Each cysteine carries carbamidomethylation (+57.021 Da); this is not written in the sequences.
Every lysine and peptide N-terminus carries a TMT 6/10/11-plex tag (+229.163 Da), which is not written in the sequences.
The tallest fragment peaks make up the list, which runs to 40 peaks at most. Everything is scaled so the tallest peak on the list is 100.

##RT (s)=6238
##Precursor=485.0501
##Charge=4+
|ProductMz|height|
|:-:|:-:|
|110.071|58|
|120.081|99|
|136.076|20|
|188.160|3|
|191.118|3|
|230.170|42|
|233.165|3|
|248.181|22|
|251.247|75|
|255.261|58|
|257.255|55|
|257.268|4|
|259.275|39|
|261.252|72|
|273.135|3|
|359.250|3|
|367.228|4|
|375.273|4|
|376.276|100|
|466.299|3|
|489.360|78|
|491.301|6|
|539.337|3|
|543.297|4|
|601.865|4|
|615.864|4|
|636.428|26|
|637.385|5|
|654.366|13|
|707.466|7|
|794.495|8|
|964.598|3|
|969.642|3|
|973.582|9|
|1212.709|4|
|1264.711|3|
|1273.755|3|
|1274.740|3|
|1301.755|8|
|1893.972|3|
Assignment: RDKDAVSAFLK - near certain, 99%
Mods: only the fixed ones; Theoretical neutral mass: 1936.1714 Da; Intensity explained: 46%; From protein: Aminopeptidase (MGAL_10B019629, A0A8B6D196); Position in protein: 925-935; Species: Mytilus galloprovincialis; Stretches of unproven order: R1-D4, A5-V6
Peaks accounted for:
F immonium	120.081
cleaved tag	230.170
y1-NH3	359.250
y1	376.276
y2	489.360
b7++	615.864
y3	636.428
y4	707.466
y5	794.495
y7	964.598
b4	973.582
b7-H2O	1212.709
a8	1273.755
b8	1301.755

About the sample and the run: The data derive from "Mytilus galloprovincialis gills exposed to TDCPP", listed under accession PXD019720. The specimen is from Mytilus galloprovincialis. Sample details: run type: fraction series; material: gills; mixed conditions: control, solvent control (acetone) and TDCPP 10 µg/L at 7 and 28 days; extract: high pH reversed-phase peptide fraction; fraction: fraction 7. The protease here was trypsin. The instrument was LTQ Orbitrap Elite.